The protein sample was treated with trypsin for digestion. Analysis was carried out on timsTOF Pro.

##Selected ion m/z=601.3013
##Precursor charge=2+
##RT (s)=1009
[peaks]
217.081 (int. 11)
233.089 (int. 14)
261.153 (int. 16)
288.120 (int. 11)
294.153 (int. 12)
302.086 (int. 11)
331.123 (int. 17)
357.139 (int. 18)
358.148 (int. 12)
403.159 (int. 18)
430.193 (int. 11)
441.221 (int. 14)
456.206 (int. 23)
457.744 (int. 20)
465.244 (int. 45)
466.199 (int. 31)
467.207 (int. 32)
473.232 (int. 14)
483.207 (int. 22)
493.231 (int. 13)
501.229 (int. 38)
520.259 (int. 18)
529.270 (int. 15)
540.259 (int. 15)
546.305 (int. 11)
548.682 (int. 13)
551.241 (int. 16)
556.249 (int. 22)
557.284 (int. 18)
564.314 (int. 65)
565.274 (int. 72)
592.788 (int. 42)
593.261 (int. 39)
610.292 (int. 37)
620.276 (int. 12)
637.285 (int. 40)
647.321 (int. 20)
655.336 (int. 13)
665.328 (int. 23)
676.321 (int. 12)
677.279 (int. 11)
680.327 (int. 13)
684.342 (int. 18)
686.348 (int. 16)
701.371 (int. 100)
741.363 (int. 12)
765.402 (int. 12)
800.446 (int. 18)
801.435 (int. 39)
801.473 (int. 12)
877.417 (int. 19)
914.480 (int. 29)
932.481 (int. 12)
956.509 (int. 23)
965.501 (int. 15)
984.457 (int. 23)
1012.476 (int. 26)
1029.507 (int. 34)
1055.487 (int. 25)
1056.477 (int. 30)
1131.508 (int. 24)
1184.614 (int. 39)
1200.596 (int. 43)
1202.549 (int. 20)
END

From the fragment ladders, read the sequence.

The precursor at m/z 601.3013, charge 2+, has a neutral mass of 1200.588 Da.

y series read C-terminus first; origin at water plus a proton (19.018):
y2 261.153: +242.135 = a gap that may be E + L/I, or K + N (this step gives no order)
y4 465.244: +204.091 = a gap that may be F + G (this step gives no order)
y5 564.314: +99.070 = V
y6 701.371: +137.057 = H
y7 800.446: +99.075 = V
y8 914.480: +114.034 = N
y9 1029.507: +115.027 = D
From the final y ion to the whole peptide (MH+): 172.09 = a gap that may be A + T (this step gives no order)

b series from the N-terminal end, starting value H+ (1.007):
b 288.120: +287.113 = a gap that may be T + W (this step gives no order)
b 501.229: +213.109 = a gap that may be G + R, or N + V (this step gives no order)
b 1055.487: +554.258 = a gap (residues unknown)
What remains between the final b ion and the whole peptide (MH+, less water)? 128.10 = K

Given the precursor mass, the b ion at 1055.487 and the y ion at 261.153 break bonds that are 114.04 apart: N

Together the steps give [gap 172.09]DNVHV[gap 204.091]NK, with each open stretch written as its mass.

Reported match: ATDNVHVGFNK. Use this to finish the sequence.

172.09 = AT (calculated 172.085)
204.091 = GF (calculated 204.090)
Calculated mass 1200.589 Da; observed 1200.588 Da.

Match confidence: high
Fragment annotation: 261.153 y2, 288.120 b3, 294.153 int(HVG), 331.123 int(TDN), 430.193 int(TDNV), 441.221 int(HVGF), 457.744 y8²⁺, 465.244 y4, 466.199 int(DNVH), 473.232 a5, 501.229 b5, 564.314 y5, 592.788 prec-NH3²⁺, 620.276 b6-H2O, 684.342 y6-NH3, 701.371 y6, 800.446 y7, 914.480 y8, 1012.476 y9-NH3, 1029.507 y9, 1055.487 b10